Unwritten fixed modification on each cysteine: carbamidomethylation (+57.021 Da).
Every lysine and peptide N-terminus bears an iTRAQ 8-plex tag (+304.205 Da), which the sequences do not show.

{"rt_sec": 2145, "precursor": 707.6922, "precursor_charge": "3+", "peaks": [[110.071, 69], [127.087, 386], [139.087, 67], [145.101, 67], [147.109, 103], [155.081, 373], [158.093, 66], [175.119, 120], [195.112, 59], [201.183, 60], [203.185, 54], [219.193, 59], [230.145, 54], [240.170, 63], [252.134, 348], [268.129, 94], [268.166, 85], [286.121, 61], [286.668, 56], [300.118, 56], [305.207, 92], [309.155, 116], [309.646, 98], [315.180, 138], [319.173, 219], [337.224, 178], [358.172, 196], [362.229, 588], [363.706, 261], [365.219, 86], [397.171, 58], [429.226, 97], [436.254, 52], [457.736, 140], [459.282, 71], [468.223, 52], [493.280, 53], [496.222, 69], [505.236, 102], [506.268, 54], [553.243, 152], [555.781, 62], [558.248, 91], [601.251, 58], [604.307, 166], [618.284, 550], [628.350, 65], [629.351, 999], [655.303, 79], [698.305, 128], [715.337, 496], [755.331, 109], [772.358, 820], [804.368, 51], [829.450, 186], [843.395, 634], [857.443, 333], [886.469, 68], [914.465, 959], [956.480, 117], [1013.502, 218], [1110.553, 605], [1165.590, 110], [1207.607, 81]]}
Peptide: GPP(+15.99)GPMGPPGLAGPP(+15.99)GESGR
Reliability: 75%
Assignments: 127.09 internal GP-CO, 155.08 internal GP, 158.09 y_1-NH3, 175.12 y_1, 195.11 internal PP, 252.13 internal GPP, 268.13 internal PP(+15.99)G, 268.17 internal PGL, 286.12 internal GPM, 300.12 internal P(+15.99)GE, 309.16 internal GPPG, 309.65 y_6++, 319.17 y_3, 358.17 y_7++, 365.22 internal PPGL, 397.17 internal PP(+15.99)GE, 436.25 internal PPGLA, 459.28 b_2, 493.28 internal PPGLAG, 496.22 internal PP(+15.99)GPM, 505.24 y_5, 553.24 internal PP(+15.99)GPMG, 555.78 y_12++, 601.25 y_6-NH3, 604.31 y_13++, 618.28 y_6, 629.35 b_4, 698.31 y_7-NH3, 715.34 y_7, 755.33 y_8-NH3, 772.36 y_8, 829.45 a_6, 843.40 y_9, 857.44 b_6, 914.47 b_7, 956.48 y_10, 1013.50 y_11, 1110.55 y_12, 1165.59 b_10, 1207.61 y_13

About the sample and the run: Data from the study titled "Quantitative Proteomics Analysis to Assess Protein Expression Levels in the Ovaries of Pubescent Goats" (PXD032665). The biological material was derived from Capra hircus. The sample: strain: Anhui white goat; material: ovary; itraq mix: prepubertal and pubertal ovaries. For digestion, trypsin was used. The instrument used was Q Exactive HF.